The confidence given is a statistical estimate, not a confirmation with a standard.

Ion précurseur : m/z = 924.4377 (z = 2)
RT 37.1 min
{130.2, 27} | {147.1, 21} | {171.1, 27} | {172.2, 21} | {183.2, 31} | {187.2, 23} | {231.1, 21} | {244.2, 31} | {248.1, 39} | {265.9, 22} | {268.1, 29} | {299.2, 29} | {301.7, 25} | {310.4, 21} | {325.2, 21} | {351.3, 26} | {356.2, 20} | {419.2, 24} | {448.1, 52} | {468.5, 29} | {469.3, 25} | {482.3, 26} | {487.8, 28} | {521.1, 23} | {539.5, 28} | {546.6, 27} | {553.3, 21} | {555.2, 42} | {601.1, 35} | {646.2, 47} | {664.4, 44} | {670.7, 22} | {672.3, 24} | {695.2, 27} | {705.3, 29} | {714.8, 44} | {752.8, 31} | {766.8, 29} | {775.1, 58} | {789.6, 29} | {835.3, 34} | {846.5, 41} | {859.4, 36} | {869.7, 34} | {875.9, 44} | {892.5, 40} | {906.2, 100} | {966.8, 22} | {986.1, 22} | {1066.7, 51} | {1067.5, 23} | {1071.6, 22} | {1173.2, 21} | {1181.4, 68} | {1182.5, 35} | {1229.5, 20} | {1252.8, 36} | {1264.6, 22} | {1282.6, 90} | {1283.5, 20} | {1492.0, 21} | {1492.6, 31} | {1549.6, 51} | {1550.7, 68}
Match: VAQGPLTDTEMEQAETK
Certainty: confident
Modifications: none
Species: Xenopus laevis
Measured neutral mass: 1846.861 Da
Order not fixed by the main ion series: V1-A2, P5-L6, D8-M11, E12-Q13, A14-E15
Marked peaks:
147.1 y1
171.1 b2
231.1 y2-NH3
248.1 y2
299.2 b3
356.2 b4
448.1 y4
705.3 y6
1181.4 y10
1182.5 y10 M+1
1282.6 y11
1283.5 y11 M+1
1492.6 y13
1549.6 y14

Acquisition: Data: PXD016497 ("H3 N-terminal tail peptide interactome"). Species: Xenopus laevis. Sample conditions: material: egg extract; extract: biotinylated H3.3 N-terminal tail peptide pull-down, streptavidin beads. Proteolysis: trypsin. Tandem mass spectra were obtained on Orbitrap Fusion by means of HCD fragmentation. Low-resolution MS/MS; allow 0.5 m/z on fragment masses.